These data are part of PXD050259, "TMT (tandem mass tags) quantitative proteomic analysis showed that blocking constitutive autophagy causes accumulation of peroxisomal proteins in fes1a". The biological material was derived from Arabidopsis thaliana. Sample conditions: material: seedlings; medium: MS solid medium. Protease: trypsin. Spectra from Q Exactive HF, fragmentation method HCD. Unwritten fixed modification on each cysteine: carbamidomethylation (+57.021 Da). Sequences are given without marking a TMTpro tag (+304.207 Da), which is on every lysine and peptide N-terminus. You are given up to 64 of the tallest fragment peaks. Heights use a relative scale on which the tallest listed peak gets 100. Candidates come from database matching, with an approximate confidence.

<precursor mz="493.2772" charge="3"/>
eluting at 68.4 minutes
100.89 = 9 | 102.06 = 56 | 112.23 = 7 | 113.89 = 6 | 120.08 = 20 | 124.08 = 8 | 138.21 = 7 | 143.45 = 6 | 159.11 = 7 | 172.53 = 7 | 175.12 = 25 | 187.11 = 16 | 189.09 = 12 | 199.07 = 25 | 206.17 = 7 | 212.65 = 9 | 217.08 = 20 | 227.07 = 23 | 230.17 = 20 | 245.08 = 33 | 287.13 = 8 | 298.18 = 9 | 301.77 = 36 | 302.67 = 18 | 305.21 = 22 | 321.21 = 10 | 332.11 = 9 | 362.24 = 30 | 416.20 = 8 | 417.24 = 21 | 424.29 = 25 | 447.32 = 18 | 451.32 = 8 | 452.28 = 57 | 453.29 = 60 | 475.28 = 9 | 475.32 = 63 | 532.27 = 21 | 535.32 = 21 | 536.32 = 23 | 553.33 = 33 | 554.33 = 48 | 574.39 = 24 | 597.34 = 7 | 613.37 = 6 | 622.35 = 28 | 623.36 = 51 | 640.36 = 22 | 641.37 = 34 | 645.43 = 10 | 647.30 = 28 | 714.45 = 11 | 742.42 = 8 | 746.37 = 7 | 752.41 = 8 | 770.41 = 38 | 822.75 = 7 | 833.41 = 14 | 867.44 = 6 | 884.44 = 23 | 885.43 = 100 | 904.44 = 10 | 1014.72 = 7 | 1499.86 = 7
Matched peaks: imm(E) (102.06); y1 (175.12); y2-NH3 (287.13); whole tag (305.21); b1 (362.24); y3 (417.24); a2 (447.32); b2 (475.32); y4 (532.27); b3 (574.39); b4 (645.43); y5 (647.30); b5-H2O (714.45); y6 (746.37); y8 (904.44)
Rank 1: GLVASVDDLER 0.99
Modifications: only the fixed ones
Formula: C57[13C]7H109N15[15N]2O22
Theoretical neutral mass: 1476.8109 Da
Precursor mass error: -0.7 ppm
Bond coverage: 9 of 10
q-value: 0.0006
Measured neutral mass: 1476.810 Da